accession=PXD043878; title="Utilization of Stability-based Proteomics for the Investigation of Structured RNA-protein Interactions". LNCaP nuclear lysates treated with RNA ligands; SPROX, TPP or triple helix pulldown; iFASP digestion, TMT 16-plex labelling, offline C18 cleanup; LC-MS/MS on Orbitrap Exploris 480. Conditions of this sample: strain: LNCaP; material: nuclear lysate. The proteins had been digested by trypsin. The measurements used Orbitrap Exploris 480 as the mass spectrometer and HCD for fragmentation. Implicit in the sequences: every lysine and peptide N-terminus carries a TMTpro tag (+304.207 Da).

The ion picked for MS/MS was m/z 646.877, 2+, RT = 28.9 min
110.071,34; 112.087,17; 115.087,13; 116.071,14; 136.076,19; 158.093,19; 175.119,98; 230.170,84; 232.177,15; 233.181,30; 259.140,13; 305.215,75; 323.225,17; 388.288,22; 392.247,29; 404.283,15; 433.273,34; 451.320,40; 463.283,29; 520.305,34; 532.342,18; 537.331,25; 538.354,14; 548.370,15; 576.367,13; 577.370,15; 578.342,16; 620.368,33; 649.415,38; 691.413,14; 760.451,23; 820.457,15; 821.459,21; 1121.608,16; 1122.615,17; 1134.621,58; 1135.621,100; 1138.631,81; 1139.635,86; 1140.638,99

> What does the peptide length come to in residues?
9 residues long.

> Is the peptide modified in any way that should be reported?
No reportable modification.

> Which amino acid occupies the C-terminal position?
Arginine, written R.

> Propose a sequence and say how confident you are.
SAINEVVTR
Probability: 0.98

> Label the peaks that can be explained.
175.12 (y1) | 392.25 (b1) | 463.28 (b2) | 576.37 (b3) | 158.09 (y1-NH3) | 259.14 (y2-NH3) | 548.37 (a3) | 112.09 (imm. R-NH3) | 305.22 (tag ion)

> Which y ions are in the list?
y1.

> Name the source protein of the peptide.
Large ribosomal subunit protein eL31 (RPL31, P62899), residues 15 to 23.

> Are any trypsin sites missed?
No.